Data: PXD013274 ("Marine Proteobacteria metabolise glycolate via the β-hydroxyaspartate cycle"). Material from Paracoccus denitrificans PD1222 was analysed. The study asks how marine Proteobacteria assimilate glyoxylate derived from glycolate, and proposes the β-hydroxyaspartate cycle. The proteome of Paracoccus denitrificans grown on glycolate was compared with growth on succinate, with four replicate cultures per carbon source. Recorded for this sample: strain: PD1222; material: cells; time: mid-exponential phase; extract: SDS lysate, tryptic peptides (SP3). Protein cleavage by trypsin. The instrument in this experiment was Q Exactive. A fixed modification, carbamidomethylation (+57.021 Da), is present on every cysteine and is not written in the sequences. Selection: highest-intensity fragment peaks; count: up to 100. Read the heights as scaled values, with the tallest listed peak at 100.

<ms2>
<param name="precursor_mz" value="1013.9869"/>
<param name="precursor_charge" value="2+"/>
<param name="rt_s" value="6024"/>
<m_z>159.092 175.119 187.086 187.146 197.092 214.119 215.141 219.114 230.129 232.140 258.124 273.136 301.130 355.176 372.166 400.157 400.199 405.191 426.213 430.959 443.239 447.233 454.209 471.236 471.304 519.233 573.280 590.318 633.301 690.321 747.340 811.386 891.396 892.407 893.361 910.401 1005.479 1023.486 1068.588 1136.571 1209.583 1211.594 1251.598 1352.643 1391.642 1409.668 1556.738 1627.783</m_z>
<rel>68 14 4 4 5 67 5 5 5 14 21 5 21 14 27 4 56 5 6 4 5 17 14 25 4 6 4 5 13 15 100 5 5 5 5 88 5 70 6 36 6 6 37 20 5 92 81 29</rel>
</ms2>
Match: VNWAFGTDILYGGGESQGR [99%]
PTMs: none; Elemental formula: C90H131N25O29; Calculated monoisotopic mass: 2025.9545 Da; Mass error: +2.4 ppm; Matched intensity: 92%; Bond coverage: 15 of 18; Taxon: Paracoccus denitrificans
Explained peaks: 159.092 imm. W, 175.119 y1+, 197.092 b2-NH3+, 214.119 b2+, 219.114 internal AF, 230.129 internal WA-CO, 232.140 y2+, 258.124 internal WA, 273.136 internal NW-CO, 301.130 internal NW, 372.166 internal NWA, 400.199 b3+, 405.191 internal WAF, 443.239 a4+, 447.233 y4+, 454.209 b4-NH3+, 471.236 b4+, 519.233 internal NWAF, 633.301 y6+, 690.321 y7+, 747.340 y8+, 891.396 b8+, 892.407 b8+ iso1, 910.401 y9+, 1005.479 prec-NH3++, 1023.486 y10+, 1136.571 y11+, 1251.598 y12+, 1352.643 y13+, 1409.668 y14+, 1556.738 y15+, 1627.783 y16+